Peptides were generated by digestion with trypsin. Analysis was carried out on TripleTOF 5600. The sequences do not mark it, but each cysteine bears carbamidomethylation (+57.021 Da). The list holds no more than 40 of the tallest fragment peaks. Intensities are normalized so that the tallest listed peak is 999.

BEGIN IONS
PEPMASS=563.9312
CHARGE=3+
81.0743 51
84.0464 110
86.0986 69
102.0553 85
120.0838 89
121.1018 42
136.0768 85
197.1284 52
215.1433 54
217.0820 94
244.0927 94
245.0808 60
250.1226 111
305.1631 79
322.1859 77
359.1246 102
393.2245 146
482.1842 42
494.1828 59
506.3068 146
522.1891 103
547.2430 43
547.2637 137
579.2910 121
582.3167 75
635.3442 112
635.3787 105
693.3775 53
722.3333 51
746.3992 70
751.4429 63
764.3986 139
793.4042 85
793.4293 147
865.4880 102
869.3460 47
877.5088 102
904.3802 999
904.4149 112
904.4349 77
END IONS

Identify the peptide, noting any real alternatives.
#1 DENYYQLEELAFR | 0.99

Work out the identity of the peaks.
322.1859 → y2
393.2245 → y3
506.3068 → y4
635.3442 → y5
764.3986 → y6
245.0808 → b2
359.1246 → b3
522.1891 → b4
305.1631 → y2-NH3
217.0820 → a2
86.0986 → immonium L/I
102.0553 → immonium E
136.0768 → immonium Y

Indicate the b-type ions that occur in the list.
b2, b3 and b4.

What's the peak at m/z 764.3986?
The signal at m/z 764.3986 corresponds to y6, namely the last 6 residues (EELAFR), charge 1+.